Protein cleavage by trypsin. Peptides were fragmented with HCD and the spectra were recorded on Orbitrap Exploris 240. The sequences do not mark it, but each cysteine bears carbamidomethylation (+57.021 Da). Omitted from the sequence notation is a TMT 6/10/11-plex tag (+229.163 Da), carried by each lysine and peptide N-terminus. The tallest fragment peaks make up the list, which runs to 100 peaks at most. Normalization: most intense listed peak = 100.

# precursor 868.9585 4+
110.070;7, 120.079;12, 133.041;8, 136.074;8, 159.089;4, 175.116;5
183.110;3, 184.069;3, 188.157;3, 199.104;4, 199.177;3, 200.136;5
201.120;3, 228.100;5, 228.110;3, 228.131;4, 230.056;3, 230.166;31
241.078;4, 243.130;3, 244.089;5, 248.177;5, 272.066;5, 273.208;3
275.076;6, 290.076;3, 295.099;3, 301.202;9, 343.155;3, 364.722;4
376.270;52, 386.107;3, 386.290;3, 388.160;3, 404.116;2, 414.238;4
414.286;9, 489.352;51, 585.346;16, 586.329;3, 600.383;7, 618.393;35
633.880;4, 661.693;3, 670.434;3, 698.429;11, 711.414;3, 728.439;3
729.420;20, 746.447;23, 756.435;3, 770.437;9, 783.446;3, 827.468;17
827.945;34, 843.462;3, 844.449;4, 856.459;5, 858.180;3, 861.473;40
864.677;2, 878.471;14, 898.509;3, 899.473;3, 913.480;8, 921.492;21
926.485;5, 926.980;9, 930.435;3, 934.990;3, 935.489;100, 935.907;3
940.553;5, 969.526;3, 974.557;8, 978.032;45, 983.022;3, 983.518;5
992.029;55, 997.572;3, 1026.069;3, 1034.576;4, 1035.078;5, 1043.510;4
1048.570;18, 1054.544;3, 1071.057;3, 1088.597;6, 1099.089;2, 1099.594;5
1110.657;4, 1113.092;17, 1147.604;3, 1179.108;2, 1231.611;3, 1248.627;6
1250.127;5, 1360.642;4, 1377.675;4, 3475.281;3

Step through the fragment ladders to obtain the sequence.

Given a precursor m/z of 868.9585 and a charge of 4+, the neutral mass equals 3471.805 Da.

The y series goes from the C-terminus, and its starting value is water plus a proton (19.018):
y1 376.270: +357.252 = K(+229.16)
y2 489.352: +113.082 = L/I
y3 618.393: +129.041 = E
y4 746.447: +128.054 = Q
y5 861.473: +115.026 = D
y6 974.557: +113.084 = L/I
y7 1088.597: +114.040 = N
y8 1248.627: +160.030 = C(+57.02)
y9 1377.675: +129.048 = E
Gap between the last y ion and the whole peptide (MH+): 2095.14 = a stretch that the mass alone does not identify

b series, reading in from the N-terminus, initial value a proton (1.007):
b1 301.202: +300.195 = A with the terminal +229.16
b2 414.286: +113.084 = L/I
b4 585.346: +171.060 = a gap that may be G + N (this step gives no order)
b5 698.429: +113.083 = L/I
b6 827.468: +129.039 = E
b7 940.553: +113.085 = L/I
b8 997.572: +57.019 = G
b9 1110.657: +113.085 = L/I

Given the precursor mass, the b ion at 1110.657 and the y ion at 1377.675 break bonds that are 985.49 apart: a stretch that the mass alone does not identify

That gives AL[gap 171.060]LELGL[gap 985.49]ECNLDQELK; these steps do not settle the rest. Mass does not tell L from I, so L stands for either.

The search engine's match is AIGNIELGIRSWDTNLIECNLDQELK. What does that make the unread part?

- GN: calculated 171.064, observed 171.060
- RSWDTNLI: calculated 985.498, observed 985.49
Calculated mass 3471.844 Da; observed 3471.805 Da.

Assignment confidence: 0.99
Ion assignments: imm. C(cam) at 133.041, imm. W at 159.089, internal NI-CO at 200.136, internal NI at 228.131, whole tag at 230.166, internal IE at 243.130, internal DQ at 244.089, internal EC-H2O at 272.066, a1 at 273.208, internal CN at 275.076, internal EC at 290.076, b1 at 301.202, internal NLD at 343.155, y4-H2O 2+ at 364.722, y1 at 376.270, internal ECN-H2O at 386.107, a2 at 386.290, internal CNL at 388.160, internal ECN at 404.116, internal GIRS at 414.238, b2 at 414.286, y2 at 489.352, b4 at 585.346, y3-H2O at 600.383, y3 at 618.393, b10 2+ at 633.880, a5 at 670.434, b5 at 698.429, y4-H2O at 728.439, y4-NH3 at 729.420, y4 at 746.447, b12 2+ at 770.437, b6 at 827.468, b13 2+ at 827.945, y5-H2O at 843.462, y5-NH3 at 844.449, y5 at 861.473, b14 2+ at 878.471, b15-H2O 2+ at 926.485, b15-NH3 2+ at 926.980, b15 2+ at 935.489, b7 at 940.553, y6 at 974.557, b16-H2O 2+ at 983.022, b16-NH3 2+ at 983.518, b16 2+ at 992.029, b8 at 997.572, b17 2+ at 1048.570, y7 at 1088.597, b9 at 1110.657, b18 2+ at 1113.092, y8 at 1248.627, b20 2+ at 1250.127, y9-NH3 at 1360.642, y9 at 1377.675